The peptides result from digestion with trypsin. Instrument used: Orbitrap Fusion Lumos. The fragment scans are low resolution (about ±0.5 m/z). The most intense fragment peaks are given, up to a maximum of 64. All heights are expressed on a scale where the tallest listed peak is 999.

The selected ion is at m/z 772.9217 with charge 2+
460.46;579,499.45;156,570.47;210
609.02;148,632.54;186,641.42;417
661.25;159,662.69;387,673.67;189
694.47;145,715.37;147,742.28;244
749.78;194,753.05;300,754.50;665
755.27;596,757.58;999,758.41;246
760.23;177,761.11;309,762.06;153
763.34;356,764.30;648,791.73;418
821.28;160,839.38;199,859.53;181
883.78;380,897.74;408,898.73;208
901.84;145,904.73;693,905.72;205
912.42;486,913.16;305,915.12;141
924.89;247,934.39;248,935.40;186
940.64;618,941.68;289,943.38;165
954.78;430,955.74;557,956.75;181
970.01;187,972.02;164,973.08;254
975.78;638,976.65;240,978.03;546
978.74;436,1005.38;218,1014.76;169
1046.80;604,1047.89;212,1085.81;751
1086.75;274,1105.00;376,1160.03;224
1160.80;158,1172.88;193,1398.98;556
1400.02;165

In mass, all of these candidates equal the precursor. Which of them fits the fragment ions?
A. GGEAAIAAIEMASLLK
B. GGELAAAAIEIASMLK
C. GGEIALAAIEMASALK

Answer: A

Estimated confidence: 0.99
Labelled peaks:
* 1085.81 = b12
* 904.73 = y8
* 754.50 = b9
* 764.30 = prec-H2O^2
* 975.78 = y9
* 1046.80 = y10
* 460.46 = y4
* 1398.98 = b15
* 791.73 = y7
* 641.42 = b8
* 662.69 = y6
* 883.78 = b10
* 1086.75 = b12 13C
* 976.65 = y9 13C
* 1160.03 = y11
* 1047.89 = y10 13C
* 570.47 = b7
* 905.72 = y8 13C
* 1172.88 = b13
* 1014.76 = b11
* 1400.02 = b15 13C
* 499.45 = b6